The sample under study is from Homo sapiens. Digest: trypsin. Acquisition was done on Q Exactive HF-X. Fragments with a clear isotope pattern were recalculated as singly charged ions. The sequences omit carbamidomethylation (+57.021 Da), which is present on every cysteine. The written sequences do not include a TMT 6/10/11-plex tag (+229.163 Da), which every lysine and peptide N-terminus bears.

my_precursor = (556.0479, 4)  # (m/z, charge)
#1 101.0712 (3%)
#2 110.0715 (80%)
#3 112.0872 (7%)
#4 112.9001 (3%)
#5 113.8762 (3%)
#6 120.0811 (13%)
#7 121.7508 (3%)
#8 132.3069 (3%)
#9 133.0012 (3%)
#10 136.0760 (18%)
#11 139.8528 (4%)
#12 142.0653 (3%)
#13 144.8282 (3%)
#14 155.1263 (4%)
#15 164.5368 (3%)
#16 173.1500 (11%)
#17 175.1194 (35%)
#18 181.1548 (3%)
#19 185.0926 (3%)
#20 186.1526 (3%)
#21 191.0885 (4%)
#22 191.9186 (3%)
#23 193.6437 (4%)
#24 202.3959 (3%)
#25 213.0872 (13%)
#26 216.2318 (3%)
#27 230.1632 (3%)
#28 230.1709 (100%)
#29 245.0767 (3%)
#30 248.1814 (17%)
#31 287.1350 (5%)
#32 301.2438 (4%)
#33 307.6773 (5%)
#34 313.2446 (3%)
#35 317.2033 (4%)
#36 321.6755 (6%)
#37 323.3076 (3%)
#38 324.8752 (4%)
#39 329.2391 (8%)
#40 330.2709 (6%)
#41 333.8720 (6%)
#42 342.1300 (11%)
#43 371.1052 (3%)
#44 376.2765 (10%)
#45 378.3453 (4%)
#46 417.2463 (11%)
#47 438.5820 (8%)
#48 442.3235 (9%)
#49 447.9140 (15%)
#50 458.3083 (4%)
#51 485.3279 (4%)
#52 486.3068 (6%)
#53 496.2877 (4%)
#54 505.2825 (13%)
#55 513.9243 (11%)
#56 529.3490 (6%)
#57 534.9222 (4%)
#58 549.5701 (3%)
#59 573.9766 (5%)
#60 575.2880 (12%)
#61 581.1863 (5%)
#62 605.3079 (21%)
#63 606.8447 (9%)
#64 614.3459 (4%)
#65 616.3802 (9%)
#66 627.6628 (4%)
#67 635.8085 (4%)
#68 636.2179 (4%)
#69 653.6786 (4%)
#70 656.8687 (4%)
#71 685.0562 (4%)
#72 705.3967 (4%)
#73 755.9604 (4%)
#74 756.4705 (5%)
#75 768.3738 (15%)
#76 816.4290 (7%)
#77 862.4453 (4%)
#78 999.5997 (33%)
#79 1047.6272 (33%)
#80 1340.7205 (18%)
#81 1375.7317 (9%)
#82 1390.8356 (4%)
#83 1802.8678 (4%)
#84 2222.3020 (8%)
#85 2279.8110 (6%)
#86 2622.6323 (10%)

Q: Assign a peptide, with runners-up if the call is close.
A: STSHKPDEIYGMIER
Confidence in the match: confident

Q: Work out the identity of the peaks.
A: immonium H (110.0715), immonium R-NH3 (112.0872), immonium Y (136.0760), y1 (175.1194), whole tag (230.1709), y2-NH3 (287.1350), b1 (317.2033), b4++ (321.6755), b5+++ (333.8720), PDE internal (342.1300), y3 (417.2463), b3 (505.2825), y5 (605.3079), y6 (768.3738), b5 (999.5997), b8 (1340.7205)

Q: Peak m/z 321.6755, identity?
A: m/z 321.6755: b4++, the first 4 residues (STSH), charge 2+.

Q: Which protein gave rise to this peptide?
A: N(6)-adenosine-methyltransferase catalytic subunit METTL3 (METTL3, Q86U44), residues 509 to 523.

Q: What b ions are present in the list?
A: b1, b3, b4, b5 and b8.

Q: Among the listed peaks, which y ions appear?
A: y1, y3, y5 and y6.